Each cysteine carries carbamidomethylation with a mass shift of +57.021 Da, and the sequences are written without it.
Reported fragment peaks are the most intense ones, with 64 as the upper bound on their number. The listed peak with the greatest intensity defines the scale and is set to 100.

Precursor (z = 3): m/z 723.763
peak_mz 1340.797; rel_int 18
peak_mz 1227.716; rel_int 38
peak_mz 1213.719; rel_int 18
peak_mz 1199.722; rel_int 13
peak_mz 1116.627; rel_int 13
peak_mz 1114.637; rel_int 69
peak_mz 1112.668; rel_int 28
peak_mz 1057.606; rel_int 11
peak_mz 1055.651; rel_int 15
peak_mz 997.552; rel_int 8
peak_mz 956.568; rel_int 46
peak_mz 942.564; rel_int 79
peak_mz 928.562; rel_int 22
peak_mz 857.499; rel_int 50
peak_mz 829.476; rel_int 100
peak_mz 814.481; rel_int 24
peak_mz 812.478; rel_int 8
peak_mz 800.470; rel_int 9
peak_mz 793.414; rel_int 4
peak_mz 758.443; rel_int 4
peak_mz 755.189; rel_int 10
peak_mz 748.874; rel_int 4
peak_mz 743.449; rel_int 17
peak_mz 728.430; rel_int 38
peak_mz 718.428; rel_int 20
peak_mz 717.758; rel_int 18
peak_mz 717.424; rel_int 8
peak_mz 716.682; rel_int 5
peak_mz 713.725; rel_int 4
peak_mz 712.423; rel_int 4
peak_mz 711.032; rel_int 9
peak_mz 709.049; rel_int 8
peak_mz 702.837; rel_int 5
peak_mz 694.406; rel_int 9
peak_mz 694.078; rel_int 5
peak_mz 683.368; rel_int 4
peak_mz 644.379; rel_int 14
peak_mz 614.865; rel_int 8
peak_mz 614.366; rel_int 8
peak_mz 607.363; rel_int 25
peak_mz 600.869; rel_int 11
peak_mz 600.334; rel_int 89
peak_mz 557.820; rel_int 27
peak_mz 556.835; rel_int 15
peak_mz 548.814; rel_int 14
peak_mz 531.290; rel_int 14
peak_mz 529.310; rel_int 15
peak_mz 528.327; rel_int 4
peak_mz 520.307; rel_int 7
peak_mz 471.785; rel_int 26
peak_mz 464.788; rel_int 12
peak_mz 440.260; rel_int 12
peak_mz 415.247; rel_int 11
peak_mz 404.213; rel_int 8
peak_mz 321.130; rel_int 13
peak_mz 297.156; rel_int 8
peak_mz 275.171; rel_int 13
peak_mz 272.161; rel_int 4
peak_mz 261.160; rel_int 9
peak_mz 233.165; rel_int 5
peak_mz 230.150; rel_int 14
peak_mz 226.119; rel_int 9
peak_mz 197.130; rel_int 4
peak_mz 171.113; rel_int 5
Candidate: GFLR[+14.0157]GVVGGVTGIITKPVEGAK
Est. probability: 99%
Monoisotopic mass: 2168.2681 Da
Explained intensity: 78%
Backbone bonds with an ion: 13 of 21
Organism: Homo sapiens
Observed mass: 2168.267 Da
Order not shown by the fragments: G1-V6, P17-V18, G20-K22
Peak assignments: 275.171 y(3)+, 404.213 y(4)+, 600.334 y(6)+, 728.430 y(7)+, 829.476 y(8)+, 415.247 y(8)++, 942.564 y(9)+, 471.785 y(9)++, 1055.651 y(10)+, 528.327 y(10)++, 1112.668 y(11)+, 556.835 y(11)++, 1213.719 y(12)+, 607.363 y(12)++, 644.379 b(6)+, 743.449 b(7)+, 800.470 b(8)+, 857.499 b(9)+, 956.568 b(10)+, 1057.606 b(11)+, 529.310 b(11)++, 1114.637 b(12)+, 557.820 b(12)++, 1227.716 b(13)+, 614.366 b(13)++, 1340.797 b(14)+, 520.307 b(11)-H2O++, 548.814 b(12)-H2O++, 712.423 b(15)-H2O++, 1199.722 a(13)+, 717.758 precursor-H2O+++, 171.113 int. GI, 197.130 int. PV, 230.150 int. TK, 233.165 int. FL-CO, 261.160 int. FL, 272.161 int. TGI, 614.865 b(13)++ iso1

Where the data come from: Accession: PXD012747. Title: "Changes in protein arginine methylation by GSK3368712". In terms of species, the sample is from Homo sapiens. The peptides result from digestion with trypsin. Fragmentation technique: HCD.